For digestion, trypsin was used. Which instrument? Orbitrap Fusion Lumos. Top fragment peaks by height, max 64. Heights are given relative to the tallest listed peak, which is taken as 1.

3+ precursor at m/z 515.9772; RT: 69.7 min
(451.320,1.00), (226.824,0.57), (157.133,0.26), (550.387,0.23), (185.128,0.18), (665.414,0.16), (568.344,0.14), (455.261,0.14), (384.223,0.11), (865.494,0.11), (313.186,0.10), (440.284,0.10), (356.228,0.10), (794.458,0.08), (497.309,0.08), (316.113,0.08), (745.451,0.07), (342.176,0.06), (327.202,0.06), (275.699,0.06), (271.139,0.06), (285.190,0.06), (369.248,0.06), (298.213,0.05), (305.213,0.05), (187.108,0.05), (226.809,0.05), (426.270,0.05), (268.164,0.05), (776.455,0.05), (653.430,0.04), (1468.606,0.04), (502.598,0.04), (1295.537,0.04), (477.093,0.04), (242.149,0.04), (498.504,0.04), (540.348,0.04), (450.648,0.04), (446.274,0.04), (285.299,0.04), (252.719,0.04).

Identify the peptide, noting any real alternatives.
AILAAAGIAEDVK(tmtpro)
Reliability: high
Also possible: -

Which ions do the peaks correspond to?
m/z 157.13: a2
m/z 185.13: b2
m/z 242.15: int(AGI)
m/z 271.14: int(AAAG)
m/z 275.70: y2++
m/z 298.21: b3
m/z 305.21: intact tag
m/z 313.19: int(AAGI)
m/z 316.11: int(AED)
m/z 327.20: int(LAAA)
m/z 369.25: b4
m/z 440.28: b5
m/z 451.32: y1
m/z 540.35: a7
m/z 550.39: y2
m/z 568.34: b7
m/z 665.41: y3
m/z 794.46: y4
m/z 865.49: y5